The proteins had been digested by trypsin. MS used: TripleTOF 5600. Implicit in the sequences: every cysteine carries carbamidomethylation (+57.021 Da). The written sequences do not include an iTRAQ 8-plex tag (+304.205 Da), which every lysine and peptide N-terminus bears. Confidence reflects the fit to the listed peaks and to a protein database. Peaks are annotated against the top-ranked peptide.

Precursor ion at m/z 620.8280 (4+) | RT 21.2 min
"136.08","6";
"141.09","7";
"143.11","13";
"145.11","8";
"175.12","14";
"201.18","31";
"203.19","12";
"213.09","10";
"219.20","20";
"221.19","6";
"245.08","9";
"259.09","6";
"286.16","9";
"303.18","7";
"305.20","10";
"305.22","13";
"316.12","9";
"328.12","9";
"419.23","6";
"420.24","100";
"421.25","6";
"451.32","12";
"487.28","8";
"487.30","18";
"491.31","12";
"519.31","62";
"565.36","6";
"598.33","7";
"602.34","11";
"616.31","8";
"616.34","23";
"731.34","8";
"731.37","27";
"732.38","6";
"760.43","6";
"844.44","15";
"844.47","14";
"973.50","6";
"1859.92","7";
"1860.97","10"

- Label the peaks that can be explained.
  175.12 = y1+; 245.08 = internal DE; 286.16 = y2-NH3+; 303.18 = y2+; 328.12 = internal PDD; 420.24 = b1+; 487.30 = y4+; 491.31 = a2+; 519.31 = b2+; 598.33 = y5-H2O+; 602.34 = b3-H2O+; 616.34 = y5+; 731.37 = y6+; 844.44 = y7+; 973.50 = y8+; 1860.97 = y13+

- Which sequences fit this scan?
  DVTPDDKQELDEALQR (confidence 99%)

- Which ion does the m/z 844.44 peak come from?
  At m/z 844.44: y7+, corresponding to the last 7 residues (LDEALQR), charge 1+.

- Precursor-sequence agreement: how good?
  -7.5 ppm, based on a calculated m/z of 620.8327.

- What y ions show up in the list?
  y1, y2, y4, y5, y6, y7, y8 and y13.

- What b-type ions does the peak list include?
  b1 and b2.